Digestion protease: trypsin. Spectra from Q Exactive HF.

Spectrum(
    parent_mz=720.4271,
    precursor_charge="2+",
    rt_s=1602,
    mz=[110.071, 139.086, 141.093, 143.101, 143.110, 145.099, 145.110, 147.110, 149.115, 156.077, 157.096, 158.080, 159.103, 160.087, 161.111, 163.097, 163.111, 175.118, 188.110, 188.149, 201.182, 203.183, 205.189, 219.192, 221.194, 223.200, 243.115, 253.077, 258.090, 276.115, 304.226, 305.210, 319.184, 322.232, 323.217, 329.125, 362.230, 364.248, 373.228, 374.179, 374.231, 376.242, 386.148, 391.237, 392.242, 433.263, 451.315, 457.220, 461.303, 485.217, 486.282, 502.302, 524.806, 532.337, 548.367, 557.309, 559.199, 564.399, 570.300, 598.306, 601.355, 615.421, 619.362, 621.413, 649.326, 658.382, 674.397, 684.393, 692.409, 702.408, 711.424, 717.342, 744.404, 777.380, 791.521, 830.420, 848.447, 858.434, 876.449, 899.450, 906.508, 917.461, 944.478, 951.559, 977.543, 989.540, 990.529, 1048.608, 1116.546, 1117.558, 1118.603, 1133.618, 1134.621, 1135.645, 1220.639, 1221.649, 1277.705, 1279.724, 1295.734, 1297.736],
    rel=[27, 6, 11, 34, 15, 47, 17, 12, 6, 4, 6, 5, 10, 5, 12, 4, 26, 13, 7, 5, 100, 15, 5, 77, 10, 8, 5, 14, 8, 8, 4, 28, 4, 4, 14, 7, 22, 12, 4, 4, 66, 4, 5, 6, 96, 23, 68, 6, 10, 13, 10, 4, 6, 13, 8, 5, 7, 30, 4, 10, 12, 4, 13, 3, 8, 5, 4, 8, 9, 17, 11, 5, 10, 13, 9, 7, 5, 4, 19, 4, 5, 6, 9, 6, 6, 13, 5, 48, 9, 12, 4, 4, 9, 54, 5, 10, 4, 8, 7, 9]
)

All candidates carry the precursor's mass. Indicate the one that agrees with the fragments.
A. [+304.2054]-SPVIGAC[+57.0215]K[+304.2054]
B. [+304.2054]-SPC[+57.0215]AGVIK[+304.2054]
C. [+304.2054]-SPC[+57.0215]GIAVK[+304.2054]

Option B: [+304.2054]-SPC[+57.0215]AGVIK[+304.2054]. The matched b and y ions number 6 for A, 11 for B and 9 for C.

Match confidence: 0.98
Matched peaks: intact tag (305.210), internal PC[+57.0215]A (329.125), a1+ (364.248), internal PC[+57.0215]AG (386.148), b1+ (392.242), y1+ (451.315), a2+ (461.303), internal PC[+57.0215]AGV (485.217), y7++ (524.806), y2+ (564.399), b3+ (649.326), precursor-H2O++ (711.424), b5+ (777.380), y5+ (791.521), b6-H2O+ (858.434), b6+ (876.449), y6+ (951.559), b7+ (989.540), y7+ (1048.608)